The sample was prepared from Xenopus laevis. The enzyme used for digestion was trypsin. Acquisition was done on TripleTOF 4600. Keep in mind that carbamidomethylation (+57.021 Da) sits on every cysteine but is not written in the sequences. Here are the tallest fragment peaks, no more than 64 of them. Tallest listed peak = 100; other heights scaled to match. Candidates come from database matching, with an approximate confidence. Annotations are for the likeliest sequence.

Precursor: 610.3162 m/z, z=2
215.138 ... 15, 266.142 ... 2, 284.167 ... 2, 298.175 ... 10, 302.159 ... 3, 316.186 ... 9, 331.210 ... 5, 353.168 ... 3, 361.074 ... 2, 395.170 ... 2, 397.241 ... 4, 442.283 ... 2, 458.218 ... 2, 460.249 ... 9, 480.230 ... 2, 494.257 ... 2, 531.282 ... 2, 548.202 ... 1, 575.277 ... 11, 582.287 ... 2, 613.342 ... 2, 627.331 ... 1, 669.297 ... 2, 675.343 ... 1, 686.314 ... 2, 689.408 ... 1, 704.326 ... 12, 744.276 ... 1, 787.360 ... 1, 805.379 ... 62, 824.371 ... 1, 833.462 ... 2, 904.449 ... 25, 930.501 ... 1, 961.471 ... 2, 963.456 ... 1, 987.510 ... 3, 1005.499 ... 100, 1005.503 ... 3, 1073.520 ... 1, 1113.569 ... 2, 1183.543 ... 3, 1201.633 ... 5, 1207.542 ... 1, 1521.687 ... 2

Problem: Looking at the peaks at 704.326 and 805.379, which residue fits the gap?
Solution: Peak-to-peak difference 101.053; matches threonine (T), residue mass 101.048.

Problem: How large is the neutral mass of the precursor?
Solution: Neutral mass = 2 × (m/z − 1.00728) = 1218.618 Da.

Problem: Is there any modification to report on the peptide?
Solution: None.

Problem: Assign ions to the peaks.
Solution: 215.14 = b2, 298.18 = b3-H2O, 316.19 = b3, 331.21 = y3, 397.24 = b4-H2O, 460.25 = y4, 575.28 = y5, 627.33 = b6-H2O, 686.31 = y6-H2O, 704.33 = y6, 787.36 = y7-H2O, 805.38 = y7, 904.45 = y8, 1005.50 = y9

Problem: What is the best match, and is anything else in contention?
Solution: TITVTEDEGVR
Estimated probability: 0.99

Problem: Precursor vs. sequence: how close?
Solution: The error is +7.1 ppm, given a calculated m/z of 610.3119.

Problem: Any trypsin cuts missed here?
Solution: Count: 0.